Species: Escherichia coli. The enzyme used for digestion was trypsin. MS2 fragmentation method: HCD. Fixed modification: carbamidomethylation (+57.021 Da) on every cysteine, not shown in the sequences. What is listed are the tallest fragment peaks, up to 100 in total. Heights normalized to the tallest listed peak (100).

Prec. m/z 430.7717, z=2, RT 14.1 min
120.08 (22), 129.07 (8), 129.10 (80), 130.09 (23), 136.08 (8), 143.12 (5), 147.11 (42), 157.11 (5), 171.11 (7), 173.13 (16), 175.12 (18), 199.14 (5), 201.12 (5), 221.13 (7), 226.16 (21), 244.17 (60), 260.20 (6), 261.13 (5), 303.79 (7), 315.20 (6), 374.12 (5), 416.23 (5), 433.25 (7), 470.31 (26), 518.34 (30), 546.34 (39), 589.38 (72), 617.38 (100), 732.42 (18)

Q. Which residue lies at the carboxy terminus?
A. K (lysine).

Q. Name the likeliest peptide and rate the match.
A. RYILAPK
Confidence in the match: highly likely

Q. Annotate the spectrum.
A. 147.11 (y1 +K), 244.17 (y2 +P), 315.20 (y3 +A), 433.25 (b3 +RYI), 546.34 (b4 +L), 617.38 (b5 +A), 129.10 (y1-H2O), 130.09 (y1-NH3), 226.16 (y2-H2O), 416.23 (b3-NH3), 518.34 (a4), 589.38 (a5), 136.08 (imm Y)

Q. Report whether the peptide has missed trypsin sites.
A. The number of missed sites is 1: after R1.